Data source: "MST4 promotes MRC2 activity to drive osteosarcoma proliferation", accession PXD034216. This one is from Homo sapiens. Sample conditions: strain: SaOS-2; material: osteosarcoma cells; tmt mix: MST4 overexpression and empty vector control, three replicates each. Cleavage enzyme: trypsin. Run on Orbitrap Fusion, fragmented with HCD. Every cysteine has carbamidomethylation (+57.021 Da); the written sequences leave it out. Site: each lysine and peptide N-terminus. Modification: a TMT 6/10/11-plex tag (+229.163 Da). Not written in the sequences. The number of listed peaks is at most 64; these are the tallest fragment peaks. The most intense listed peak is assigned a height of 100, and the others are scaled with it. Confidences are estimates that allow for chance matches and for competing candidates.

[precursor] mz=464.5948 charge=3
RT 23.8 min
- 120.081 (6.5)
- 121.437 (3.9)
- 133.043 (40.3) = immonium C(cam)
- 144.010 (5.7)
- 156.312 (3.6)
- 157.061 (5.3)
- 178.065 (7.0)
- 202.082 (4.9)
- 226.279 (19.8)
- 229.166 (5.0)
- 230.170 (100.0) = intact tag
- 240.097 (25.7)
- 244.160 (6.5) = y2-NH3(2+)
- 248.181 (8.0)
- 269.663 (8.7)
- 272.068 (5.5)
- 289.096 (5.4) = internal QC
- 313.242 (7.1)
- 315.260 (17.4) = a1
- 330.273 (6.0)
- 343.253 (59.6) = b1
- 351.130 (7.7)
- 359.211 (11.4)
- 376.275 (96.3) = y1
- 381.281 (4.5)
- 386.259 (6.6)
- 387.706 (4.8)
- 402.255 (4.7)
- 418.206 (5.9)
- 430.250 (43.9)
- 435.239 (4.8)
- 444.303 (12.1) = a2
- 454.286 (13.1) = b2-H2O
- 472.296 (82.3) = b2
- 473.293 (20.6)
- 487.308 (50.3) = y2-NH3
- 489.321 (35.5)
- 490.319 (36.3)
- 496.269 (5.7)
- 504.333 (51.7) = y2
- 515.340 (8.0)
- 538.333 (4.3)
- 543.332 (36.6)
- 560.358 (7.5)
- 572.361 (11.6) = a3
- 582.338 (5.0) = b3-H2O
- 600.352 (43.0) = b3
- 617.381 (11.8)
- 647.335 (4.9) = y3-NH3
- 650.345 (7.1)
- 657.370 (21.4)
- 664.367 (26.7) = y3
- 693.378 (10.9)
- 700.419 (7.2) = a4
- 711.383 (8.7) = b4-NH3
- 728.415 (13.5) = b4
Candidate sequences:
1. LEQQCQK: confident
Molecular formula: C53[13C]8H104N14[15N]2O18S
Calculated monoisotopic mass: 1390.7644 Da
Bonds covered: 6 of 6
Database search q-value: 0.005
Order not fixed by the main ion series: none